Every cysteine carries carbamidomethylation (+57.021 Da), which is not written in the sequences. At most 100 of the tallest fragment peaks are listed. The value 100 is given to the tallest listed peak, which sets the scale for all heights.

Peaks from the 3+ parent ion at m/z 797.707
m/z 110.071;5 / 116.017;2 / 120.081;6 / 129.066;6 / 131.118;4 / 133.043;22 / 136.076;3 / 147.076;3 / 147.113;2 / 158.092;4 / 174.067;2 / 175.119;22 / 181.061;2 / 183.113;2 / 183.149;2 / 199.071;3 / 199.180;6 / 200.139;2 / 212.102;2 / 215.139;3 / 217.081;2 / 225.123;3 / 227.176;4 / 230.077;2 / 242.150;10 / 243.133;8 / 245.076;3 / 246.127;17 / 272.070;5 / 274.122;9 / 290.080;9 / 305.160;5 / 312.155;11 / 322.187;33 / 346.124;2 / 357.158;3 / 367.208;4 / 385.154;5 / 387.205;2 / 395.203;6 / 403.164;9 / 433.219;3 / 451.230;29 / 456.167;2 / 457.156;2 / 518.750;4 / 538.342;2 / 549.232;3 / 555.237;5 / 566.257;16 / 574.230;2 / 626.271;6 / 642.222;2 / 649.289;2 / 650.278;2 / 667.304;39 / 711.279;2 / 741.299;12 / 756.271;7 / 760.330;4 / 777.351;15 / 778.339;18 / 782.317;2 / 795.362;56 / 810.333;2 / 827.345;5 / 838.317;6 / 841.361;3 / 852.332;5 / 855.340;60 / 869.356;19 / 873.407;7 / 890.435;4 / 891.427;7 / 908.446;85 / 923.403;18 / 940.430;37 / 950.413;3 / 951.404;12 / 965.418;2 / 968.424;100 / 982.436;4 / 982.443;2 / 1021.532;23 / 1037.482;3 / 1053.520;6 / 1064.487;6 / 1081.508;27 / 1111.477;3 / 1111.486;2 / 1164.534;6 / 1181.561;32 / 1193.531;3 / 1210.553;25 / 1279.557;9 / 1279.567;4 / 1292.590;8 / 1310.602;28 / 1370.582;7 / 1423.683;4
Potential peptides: {"VSAHCADNLLECILQTDEFR": 0.99}
Mods: only the fixed ones; Chemical formula: C100H159N29O35S2; Backbone bonds with an ion: 16 of 19; Order not fixed by the main ion series: V1-H4
Matched peaks: 110.071: Imm-H; 120.081: Imm-F; 133.043: Imm-C(cam); 158.092: y1-NH3; 175.119: y1; 199.071: int(TD-H2O); 199.180: int(LL-CO); 215.139: int(LE-CO); 217.081: int(TD); 225.123: int(LE-H2O); 227.176: int(LL); 230.077: int(DN); 242.150: int(LQ); 243.133: int(LE); 245.076: int(DE); 246.127: int(CI-CO); 272.070: int(EC-H2O); 274.122: int(CI); 290.080: int(EC); 305.160: y2-NH3; 322.187: y2; 346.124: int(TDE); 367.208: a4; 385.154: int(LEC-H2O); 387.205: int(CIL); 395.203: b4; 403.164: int(LEC); 433.219: y3-H2O; 451.230: y3; 456.167: int(SAHC); 549.232: y4-NH3; 555.237: b5; 566.257: y4; 626.271: b6; 649.289: y5-H2O; 650.278: y5-NH3; 667.304: y5; 741.299: b7; 777.351: y6-H2O; 778.339: y6-NH3; 795.362: y6; 827.345: a8; 838.317: b8-NH3; 855.340: b8; 890.435: y7-H2O; 891.427: y7-NH3; 908.446: y7; 940.430: a9; 950.413: b9-H2O; 951.404: b9-NH3; 968.424: b9; 1021.532: y8; 1053.520: a10; 1064.487: b10-NH3; 1081.508: b10; 1164.534: y9-NH3; 1181.561: y9; 1193.531: b11-NH3; 1210.553: b11; 1292.590: y10-H2O; 1310.602: y10; 1370.582: b12; 1423.683: y11

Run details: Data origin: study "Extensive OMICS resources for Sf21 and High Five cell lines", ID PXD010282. Species listed for the study: Spodoptera frugiperda and Trichoplusia ni. Conditions of this sample: strain: Sf21; material: cells; extract: tryptic peptides, high pH reversed-phase prefractionated; method: MaxQuant Andromeda peak list, HCD FTMS. Enzyme: trypsin. Peaks come from MaxQuant's processed lists, in which most multiply charged fragments are given as 1+.